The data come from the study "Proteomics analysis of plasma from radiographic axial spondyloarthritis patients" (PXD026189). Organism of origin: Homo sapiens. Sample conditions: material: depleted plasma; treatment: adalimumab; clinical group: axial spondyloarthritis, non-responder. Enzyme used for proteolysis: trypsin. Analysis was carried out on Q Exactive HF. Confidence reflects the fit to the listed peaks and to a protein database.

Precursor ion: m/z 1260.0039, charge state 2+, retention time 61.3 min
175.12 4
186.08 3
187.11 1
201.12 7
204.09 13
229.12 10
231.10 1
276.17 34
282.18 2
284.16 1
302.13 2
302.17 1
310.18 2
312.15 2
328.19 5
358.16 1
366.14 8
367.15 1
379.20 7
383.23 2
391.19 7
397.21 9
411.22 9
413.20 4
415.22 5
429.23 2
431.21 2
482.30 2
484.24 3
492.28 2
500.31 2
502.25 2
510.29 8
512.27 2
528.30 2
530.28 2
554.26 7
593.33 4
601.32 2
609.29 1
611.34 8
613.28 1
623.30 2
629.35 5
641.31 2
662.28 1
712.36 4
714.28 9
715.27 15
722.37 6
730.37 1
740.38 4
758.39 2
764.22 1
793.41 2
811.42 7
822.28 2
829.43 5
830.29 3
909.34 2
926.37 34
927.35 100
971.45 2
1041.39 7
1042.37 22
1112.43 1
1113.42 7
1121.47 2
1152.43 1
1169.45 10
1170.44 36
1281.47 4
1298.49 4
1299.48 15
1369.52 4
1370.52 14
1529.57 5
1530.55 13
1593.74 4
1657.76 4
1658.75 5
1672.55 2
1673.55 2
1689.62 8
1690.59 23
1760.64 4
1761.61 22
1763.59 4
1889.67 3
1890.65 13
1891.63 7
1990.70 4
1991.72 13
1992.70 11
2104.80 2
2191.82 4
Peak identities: -
Assignment: none found
Neutral mass: 2517.993 Da